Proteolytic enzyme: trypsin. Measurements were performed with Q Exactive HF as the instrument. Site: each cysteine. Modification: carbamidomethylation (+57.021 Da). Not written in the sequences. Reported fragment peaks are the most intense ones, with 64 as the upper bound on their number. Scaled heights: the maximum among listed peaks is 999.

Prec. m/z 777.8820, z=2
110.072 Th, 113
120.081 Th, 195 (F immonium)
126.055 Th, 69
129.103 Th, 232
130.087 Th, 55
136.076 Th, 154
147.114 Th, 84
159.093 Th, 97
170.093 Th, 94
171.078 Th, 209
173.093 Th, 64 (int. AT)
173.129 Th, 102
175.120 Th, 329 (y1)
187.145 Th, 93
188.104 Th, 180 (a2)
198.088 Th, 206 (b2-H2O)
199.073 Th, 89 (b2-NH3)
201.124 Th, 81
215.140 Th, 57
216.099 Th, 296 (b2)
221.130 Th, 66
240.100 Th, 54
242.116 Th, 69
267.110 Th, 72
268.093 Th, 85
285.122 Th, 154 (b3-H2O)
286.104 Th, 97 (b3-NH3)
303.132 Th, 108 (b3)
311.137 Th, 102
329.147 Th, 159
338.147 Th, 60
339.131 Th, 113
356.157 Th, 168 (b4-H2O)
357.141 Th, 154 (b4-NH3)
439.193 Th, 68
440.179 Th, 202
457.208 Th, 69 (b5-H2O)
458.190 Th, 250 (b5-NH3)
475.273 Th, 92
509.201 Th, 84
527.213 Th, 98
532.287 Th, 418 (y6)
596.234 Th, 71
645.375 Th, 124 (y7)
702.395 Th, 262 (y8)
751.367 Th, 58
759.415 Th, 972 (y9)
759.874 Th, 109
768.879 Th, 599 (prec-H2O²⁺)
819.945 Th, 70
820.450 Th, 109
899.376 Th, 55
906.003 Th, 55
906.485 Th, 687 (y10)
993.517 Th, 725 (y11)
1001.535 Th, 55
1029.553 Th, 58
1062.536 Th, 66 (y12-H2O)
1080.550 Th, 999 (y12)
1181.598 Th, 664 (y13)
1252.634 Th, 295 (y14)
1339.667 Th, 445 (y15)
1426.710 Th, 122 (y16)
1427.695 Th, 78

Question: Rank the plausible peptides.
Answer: QSSATSSFGGLGGGSVR, very high